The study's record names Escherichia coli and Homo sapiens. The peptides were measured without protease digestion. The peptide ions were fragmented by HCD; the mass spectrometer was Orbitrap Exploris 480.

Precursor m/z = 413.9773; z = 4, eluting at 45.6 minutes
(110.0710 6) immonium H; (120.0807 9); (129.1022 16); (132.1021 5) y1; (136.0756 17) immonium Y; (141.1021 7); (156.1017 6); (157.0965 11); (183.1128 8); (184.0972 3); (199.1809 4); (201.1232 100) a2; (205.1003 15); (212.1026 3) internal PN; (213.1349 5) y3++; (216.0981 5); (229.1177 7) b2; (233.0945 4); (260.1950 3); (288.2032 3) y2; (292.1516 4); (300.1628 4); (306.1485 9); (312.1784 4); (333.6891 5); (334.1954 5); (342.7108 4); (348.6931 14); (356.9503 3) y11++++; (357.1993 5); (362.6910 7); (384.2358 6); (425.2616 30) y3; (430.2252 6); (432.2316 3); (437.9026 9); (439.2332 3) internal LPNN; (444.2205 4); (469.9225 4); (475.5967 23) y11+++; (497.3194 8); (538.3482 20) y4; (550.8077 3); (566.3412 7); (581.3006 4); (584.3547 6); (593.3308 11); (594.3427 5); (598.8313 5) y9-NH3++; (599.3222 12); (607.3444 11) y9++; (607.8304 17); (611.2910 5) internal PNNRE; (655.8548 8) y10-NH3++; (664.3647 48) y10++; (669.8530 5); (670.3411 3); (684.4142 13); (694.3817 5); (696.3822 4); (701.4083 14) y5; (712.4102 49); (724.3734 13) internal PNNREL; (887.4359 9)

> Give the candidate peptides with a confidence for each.
- DLPNNRELYIHRI (confidence 99%)